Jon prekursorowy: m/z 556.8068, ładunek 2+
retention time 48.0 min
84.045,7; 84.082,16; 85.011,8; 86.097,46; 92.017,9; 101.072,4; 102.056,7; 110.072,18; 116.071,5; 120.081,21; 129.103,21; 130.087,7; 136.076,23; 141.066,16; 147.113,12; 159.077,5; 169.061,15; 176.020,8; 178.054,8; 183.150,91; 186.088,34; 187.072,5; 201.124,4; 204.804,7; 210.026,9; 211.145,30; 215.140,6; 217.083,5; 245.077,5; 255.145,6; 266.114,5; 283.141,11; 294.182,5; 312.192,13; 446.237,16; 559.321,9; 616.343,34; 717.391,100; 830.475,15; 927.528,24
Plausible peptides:
  ANPITGISSRP - 99%
Formula: C47H81N15O16
Matched peaks: 86.097 = Imm-L/I; 116.071 = y1; 141.066 = int. TG-H2O; 159.077 = int. TG; 169.061 = b2-NH3; 183.150 = int. PI-CO; 186.088 = b2; 201.124 = int. IS; 211.145 = int. PI; 215.140 = int. IT; 255.145 = a3; 266.114 = b3-NH3; 283.141 = b3; 294.182 = int. PIT-H2O; 312.192 = int. PIT; 446.237 = y4; 559.321 = y5; 616.343 = y6; 717.391 = y7; 830.475 = y8; 927.528 = y9

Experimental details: For digestion, trypsin was used. Recorded on Q Exactive.